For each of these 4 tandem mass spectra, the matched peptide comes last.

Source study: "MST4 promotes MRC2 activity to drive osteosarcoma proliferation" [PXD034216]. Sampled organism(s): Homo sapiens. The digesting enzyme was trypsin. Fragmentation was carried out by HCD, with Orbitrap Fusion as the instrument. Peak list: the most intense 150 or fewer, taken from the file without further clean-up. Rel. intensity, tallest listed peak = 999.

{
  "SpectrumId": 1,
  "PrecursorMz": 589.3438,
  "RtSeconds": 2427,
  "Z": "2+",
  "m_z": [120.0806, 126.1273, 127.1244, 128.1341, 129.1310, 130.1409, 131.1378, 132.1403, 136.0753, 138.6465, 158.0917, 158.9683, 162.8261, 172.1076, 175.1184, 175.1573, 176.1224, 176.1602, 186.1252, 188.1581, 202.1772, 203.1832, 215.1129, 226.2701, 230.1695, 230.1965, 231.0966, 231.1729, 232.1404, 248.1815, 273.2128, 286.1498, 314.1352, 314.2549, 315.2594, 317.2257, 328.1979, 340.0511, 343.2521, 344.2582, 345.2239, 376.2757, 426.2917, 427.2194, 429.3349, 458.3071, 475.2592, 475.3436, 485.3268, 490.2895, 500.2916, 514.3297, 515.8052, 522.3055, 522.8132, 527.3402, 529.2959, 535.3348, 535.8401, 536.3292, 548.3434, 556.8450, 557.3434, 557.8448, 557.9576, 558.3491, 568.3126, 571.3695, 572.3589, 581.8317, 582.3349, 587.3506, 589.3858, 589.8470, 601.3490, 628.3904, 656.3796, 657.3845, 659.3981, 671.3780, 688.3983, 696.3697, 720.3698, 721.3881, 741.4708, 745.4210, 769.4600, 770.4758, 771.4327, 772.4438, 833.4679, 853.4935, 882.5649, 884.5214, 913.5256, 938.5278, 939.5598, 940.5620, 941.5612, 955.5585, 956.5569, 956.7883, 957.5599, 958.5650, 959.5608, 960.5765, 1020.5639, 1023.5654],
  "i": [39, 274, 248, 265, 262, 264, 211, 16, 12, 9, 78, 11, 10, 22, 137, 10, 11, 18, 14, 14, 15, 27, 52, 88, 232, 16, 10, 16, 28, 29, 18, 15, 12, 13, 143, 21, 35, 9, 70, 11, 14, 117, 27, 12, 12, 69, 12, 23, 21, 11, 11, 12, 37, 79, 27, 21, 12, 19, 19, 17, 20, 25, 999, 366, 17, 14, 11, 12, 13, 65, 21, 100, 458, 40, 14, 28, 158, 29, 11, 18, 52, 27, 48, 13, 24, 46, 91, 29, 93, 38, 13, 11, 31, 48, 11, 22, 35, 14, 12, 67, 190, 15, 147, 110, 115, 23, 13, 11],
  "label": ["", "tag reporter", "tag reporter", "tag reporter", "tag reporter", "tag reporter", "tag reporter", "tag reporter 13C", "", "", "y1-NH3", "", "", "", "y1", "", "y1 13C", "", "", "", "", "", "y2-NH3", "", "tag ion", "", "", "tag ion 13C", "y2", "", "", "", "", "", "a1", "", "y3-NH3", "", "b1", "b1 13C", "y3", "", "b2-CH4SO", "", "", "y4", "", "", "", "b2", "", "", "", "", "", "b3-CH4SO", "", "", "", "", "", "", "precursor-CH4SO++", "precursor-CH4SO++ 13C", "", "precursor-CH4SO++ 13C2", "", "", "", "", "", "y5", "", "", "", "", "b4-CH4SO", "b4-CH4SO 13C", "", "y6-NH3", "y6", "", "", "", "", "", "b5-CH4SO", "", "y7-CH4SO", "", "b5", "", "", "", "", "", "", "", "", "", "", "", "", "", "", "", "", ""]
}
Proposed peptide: (+229.16)-LM(+15.99)TEILGR - secure
Modifications: a TMT 6/10/11-plex tag on the N-terminus and oxidation on M2
Bond coverage: 7 of 7

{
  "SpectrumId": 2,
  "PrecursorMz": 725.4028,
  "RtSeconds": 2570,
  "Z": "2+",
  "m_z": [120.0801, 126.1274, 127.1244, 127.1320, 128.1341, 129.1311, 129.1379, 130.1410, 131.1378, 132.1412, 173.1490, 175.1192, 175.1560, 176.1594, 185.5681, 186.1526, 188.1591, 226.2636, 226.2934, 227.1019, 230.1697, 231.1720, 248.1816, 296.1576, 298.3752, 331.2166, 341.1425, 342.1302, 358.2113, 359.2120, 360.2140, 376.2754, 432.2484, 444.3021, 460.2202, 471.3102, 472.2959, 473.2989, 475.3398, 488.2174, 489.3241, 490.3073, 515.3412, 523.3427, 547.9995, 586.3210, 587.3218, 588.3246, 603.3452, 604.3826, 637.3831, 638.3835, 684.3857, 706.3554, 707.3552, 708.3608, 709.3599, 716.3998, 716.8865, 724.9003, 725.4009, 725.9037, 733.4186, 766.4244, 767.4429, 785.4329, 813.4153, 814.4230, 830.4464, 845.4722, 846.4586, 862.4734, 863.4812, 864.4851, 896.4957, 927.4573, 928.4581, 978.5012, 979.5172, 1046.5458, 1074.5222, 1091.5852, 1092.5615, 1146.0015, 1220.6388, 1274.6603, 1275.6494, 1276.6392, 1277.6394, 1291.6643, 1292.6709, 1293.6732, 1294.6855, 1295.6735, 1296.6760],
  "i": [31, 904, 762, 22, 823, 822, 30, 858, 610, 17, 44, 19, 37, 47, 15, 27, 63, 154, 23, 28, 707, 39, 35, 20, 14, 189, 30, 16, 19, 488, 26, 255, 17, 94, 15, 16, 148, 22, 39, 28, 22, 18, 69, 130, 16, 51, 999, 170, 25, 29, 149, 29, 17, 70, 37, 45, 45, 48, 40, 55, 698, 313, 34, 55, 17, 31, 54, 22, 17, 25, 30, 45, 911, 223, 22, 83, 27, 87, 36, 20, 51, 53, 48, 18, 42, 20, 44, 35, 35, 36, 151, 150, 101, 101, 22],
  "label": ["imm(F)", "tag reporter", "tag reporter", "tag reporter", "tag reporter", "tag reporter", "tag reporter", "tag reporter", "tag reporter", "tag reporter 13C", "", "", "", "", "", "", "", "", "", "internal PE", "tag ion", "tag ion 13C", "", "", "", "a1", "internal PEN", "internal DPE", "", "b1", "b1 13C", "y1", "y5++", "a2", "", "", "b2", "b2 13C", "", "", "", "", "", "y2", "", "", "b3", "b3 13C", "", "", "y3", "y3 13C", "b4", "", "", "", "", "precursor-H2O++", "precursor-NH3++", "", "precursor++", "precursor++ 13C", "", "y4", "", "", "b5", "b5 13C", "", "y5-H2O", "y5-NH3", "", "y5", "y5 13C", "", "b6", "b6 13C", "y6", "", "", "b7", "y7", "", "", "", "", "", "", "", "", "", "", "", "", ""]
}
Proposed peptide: (+229.16)-EIDPENFK(+229.16) - secure
Modifications: a TMT 6/10/11-plex tag on the N-terminus and a TMT 6/10/11-plex tag on K8
Bond coverage: 7 of 7

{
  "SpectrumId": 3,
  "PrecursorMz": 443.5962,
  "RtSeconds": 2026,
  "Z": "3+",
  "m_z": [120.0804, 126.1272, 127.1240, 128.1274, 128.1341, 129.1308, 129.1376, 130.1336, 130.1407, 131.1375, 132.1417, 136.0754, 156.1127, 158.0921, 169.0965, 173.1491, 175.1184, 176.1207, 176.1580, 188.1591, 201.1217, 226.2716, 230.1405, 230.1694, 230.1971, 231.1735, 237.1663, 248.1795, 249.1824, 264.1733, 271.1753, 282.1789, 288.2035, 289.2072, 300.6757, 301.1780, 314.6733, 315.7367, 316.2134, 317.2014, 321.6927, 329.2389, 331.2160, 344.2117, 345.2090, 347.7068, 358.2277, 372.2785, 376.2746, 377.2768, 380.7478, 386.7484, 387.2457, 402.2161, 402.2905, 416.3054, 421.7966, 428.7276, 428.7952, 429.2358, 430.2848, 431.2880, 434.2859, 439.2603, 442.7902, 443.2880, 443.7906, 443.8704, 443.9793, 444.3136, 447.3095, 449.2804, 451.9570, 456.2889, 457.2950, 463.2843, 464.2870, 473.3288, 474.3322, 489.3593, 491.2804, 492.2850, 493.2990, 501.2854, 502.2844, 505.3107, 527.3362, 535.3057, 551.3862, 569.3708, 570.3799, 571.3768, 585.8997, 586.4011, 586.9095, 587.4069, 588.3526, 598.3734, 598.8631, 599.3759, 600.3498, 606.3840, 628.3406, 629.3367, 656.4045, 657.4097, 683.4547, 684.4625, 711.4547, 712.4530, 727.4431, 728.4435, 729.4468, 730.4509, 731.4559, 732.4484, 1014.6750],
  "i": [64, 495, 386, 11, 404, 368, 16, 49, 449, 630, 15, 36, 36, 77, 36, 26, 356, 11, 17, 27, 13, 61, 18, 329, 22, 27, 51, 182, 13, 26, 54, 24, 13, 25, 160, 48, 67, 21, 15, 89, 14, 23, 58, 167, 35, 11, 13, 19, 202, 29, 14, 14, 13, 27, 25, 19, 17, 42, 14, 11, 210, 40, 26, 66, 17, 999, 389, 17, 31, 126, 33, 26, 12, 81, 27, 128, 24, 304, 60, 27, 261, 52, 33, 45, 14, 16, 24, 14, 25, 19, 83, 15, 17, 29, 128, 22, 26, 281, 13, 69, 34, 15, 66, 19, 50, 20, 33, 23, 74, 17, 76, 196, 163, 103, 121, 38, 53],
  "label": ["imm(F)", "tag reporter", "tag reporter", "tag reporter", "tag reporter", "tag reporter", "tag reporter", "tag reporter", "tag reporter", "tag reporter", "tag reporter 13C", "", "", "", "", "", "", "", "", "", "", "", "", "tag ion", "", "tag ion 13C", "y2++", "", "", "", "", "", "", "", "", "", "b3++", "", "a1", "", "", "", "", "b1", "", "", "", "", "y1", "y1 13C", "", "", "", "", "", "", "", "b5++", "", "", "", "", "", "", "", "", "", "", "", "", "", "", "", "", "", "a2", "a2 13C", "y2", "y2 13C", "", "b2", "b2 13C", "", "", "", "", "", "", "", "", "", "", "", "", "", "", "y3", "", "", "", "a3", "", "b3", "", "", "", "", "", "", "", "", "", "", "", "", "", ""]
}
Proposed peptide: (+229.16)-NFHLDPK(+229.16) - probable
Modifications: a TMT 6/10/11-plex tag on the N-terminus and a TMT 6/10/11-plex tag on K7
Bond coverage: 6 of 6

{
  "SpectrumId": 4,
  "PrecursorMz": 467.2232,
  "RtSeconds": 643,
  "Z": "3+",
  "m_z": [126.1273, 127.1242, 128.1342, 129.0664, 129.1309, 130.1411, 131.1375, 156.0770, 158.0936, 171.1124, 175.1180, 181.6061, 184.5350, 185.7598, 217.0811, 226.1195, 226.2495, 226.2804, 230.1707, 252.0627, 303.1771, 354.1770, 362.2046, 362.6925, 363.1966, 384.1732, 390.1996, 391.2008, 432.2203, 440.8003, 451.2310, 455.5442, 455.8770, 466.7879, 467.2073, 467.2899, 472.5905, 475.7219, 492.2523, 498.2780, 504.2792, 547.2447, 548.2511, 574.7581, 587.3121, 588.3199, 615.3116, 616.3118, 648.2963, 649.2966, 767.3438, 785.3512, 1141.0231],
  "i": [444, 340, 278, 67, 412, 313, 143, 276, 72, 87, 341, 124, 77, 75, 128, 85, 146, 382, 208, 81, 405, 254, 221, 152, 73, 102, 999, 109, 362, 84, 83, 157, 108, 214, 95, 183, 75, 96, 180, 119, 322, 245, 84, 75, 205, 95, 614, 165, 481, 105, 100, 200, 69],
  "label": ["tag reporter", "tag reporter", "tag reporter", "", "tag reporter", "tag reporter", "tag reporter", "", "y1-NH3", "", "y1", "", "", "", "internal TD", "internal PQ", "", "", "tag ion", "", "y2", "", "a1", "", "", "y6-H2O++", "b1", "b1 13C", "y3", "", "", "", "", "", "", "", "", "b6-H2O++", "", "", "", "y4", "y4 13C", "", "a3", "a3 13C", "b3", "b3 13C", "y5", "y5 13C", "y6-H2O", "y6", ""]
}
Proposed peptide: (+229.16)-C(+57.02)PQHTDEQR - secure
Modifications: a TMT 6/10/11-plex tag on the N-terminus and carbamidomethylation on C1
Bond coverage: 7 of 8